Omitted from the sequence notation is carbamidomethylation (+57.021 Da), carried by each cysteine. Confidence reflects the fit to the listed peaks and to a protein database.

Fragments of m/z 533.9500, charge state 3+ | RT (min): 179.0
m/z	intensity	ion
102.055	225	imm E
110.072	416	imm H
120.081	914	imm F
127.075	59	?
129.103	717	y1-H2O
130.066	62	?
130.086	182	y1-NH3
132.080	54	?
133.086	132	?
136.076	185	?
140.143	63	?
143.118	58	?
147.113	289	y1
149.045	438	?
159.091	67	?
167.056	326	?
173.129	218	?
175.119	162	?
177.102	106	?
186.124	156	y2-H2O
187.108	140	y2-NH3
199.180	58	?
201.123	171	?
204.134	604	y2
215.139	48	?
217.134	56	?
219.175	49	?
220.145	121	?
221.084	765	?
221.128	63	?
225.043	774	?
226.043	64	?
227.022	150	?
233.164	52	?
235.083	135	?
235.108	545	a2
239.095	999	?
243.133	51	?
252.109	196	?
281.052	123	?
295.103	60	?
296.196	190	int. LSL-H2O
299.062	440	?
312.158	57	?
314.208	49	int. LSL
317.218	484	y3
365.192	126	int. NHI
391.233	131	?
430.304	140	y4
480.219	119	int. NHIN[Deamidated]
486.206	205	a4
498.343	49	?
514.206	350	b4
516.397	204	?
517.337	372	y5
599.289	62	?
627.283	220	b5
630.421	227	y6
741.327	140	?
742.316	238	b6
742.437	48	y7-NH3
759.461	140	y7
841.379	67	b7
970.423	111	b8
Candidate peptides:
1. DFNHIN[Deamidated]VELSLLGK (prob. 99%)
Precursor error: -1.4 ppm
Bond coverage: 10 of 13
Species: Homo sapiens

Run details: Sample species: Homo sapiens. Sample conditions: material: fibroblast cells; treatment: interleukin 1-beta; extract: nuclear protein fraction; method: data-dependent LC-MS/MS, Q Exactive, label-free. Enzymatic digestion was performed using trypsin. Fragmentation | HCD.